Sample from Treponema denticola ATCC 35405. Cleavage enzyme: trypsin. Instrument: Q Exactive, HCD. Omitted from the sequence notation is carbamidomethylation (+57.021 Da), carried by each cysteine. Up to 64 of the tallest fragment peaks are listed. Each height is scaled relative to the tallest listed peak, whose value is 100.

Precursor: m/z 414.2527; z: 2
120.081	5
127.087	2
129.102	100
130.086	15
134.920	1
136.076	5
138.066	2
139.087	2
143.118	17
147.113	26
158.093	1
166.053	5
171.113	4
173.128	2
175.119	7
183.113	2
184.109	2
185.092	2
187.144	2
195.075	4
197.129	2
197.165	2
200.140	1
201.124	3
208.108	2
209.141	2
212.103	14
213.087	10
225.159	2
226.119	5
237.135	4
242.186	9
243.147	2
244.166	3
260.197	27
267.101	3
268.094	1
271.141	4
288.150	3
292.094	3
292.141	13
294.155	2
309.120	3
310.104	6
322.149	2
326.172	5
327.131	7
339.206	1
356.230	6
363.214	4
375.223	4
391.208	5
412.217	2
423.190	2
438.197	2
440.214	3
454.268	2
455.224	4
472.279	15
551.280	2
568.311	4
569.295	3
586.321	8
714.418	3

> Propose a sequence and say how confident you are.
LKNPDIK
How sure: 0.99

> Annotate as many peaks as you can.
y(1)-H2O = 129.102; y(1)-NH3 = 130.086; y(1) = 147.113; b(2)-NH3 = 225.159; b(2) = 242.186; y(2) = 260.197; internal-PDI = 326.172; internal-NPD = 327.131; b(3)-NH3 = 339.206; b(3) = 356.230; y(3) = 375.223; internal-NPDI = 440.214; y(4)-H2O = 454.268; internal-KNPD = 455.224; y(4) = 472.279; b(5)-NH3 = 551.280; b(5) = 568.311; y(5)-NH3 = 569.295; y(5) = 586.321; y(6) = 714.418

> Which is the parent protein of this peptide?
NADH oxidase (TDE_0096, Q73RJ2), residues 144 to 150.

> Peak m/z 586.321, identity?
The ion y(5) accounts for m/z 586.321: the last 5 residues (NPDIK), charge 1+.